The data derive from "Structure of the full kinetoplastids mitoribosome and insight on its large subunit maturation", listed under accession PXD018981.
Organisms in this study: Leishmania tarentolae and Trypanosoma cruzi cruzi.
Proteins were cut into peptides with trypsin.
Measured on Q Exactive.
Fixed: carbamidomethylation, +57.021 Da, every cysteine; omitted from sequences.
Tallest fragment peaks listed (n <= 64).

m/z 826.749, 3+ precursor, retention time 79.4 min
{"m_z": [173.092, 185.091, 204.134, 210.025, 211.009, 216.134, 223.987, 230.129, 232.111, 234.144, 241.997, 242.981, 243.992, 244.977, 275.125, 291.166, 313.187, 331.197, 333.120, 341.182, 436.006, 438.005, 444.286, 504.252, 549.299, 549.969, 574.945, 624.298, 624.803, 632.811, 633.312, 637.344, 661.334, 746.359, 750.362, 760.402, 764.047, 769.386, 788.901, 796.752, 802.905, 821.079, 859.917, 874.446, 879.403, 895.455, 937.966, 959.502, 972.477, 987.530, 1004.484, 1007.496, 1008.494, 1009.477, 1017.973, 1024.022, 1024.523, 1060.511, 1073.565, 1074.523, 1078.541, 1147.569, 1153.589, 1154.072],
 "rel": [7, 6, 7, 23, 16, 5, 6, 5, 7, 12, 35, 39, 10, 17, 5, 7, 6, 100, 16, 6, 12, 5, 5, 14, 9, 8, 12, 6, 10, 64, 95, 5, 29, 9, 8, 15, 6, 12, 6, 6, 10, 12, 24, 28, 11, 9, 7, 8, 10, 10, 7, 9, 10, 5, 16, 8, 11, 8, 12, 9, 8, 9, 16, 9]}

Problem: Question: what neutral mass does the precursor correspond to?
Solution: It comes to 2477.225 Da, via (m/z − 1.00728) × 3.

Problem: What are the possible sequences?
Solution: TACVEKRGTLGGTCLNVGCIPSK
How sure: almost certain, 99%

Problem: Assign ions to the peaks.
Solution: 173.092: b2; 185.091: int PS; 216.134: y2-18; 234.144: y2; 313.187: y3-18; 331.197: y3; 333.120: b3; 444.286: y4; 624.803: y11^2; 661.334: y6; 746.359: b14^2; 760.402: y7; 769.386: y21^3; 788.901: y15^2; 802.905: b15^2; 821.079: precursor-17^3; 859.917: b16^2; 874.446: y8; 895.455: y17^2; 937.966: b18^2; 959.502: y18^2; 987.530: y9; 1009.477: b19-17^2; 1017.973: b19^2; 1024.022: y19^2; 1024.523: y19^2 13C; 1073.565: y20^2; 1074.523: b20^2; 1147.569: y10; 1153.589: y21^2